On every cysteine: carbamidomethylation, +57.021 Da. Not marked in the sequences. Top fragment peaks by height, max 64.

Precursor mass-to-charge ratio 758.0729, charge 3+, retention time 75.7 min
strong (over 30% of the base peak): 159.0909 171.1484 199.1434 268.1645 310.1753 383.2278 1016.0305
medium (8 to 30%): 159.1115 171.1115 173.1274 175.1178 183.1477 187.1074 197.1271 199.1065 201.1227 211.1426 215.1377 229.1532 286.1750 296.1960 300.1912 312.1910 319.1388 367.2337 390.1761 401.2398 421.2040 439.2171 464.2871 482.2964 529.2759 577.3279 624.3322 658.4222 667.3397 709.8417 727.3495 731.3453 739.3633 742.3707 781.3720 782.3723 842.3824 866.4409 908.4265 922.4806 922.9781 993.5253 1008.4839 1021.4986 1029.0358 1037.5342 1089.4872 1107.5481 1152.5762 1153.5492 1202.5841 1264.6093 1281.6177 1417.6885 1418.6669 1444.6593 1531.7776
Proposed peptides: none found
Measured neutral mass: 2271.197 Da

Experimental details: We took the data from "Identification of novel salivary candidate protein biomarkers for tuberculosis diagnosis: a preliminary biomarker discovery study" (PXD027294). Species of origin: Homo sapiens. Conditions of this sample: material: saliva. Digestion protease: trypsin. Instrument = Q Exactive; fragmentation = HCD.